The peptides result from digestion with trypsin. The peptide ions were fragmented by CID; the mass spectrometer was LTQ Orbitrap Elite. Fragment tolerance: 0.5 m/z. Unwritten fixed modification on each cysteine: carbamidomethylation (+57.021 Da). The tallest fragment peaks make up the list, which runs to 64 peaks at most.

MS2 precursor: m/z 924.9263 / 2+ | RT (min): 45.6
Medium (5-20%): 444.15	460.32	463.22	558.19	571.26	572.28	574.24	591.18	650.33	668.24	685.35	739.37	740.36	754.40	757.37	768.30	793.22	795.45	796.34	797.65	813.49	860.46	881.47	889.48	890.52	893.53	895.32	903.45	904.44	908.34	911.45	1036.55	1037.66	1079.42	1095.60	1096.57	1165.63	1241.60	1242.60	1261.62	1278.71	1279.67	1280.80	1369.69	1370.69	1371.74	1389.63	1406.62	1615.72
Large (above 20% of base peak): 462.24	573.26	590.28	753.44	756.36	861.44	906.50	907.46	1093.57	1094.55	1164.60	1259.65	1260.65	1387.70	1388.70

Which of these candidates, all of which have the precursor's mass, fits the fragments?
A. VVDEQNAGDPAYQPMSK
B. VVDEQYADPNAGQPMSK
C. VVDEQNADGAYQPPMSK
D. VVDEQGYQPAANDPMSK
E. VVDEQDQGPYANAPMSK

Result: A, VVDEQNAGDPAYQPMSK. Matching the b and y ions to the spectrum gives 17 for A, 10 for B, 11 for C, 7 for D and 8 for E.

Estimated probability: 0.99
Explained peaks: 462.24 (y4), 463.22 (y4 isotope), 571.26 (b5), 572.28 (y5-H2O), 590.28 (y5), 591.18 (y5 isotope), 668.24 (b6-NH3), 685.35 (b6), 739.37 (b7-NH3), 740.36 (b7-NH3 isotope), 753.44 (y6), 754.40 (y6 isotope), 756.36 (b7), 757.37 (b7 isotope), 795.45 (b8-H2O), 813.49 (b8), 903.45 (y8-H2O), 911.45 (b9-NH3), 1036.55 (y9), 1037.66 (y9 isotope), 1079.42 (b11-NH3), 1093.57 (y10), 1094.55 (y10 isotope), 1096.57 (b11), 1164.60 (y11), 1165.63 (y11 isotope), 1241.60 (b12-H2O), 1242.60 (b12-NH3), 1259.65 (b12), 1278.71 (y12), 1279.67 (y12 isotope), 1369.69 (b13-H2O), 1370.69 (b13-NH3), 1371.74 (b13-NH3 isotope), 1387.70 (b13), 1388.70 (b13 isotope), 1406.62 (y13), 1615.72 (b15)